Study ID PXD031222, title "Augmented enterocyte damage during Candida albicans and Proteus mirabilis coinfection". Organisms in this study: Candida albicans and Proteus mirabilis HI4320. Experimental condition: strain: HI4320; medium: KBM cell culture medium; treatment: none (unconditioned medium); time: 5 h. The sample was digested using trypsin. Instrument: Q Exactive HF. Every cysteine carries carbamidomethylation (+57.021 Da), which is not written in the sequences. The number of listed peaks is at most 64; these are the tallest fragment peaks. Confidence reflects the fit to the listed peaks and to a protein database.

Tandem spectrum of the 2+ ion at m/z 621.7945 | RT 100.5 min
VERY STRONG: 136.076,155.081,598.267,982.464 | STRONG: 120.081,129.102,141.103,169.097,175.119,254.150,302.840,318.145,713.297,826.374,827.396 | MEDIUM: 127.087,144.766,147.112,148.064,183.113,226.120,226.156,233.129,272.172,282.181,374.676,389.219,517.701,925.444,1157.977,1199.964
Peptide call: YPGVLDYMER, 99%
Mods: none; Molecular formula: C56H83N13O17S; Mass error: -0.5 ppm; Backbone bonds with an ion: 6 of 9; Species: Proteus mirabilis
Labelled peaks: 127.09: int. PG-CO; 136.08: immonium Y; 155.08: int. PG; 175.12: y(1); 233.13: a(2); 254.15: int. PGV; 318.15: b(3); 598.27: y(4); 713.30: y(5); 826.37: y(6); 925.44: y(7); 982.46: y(8)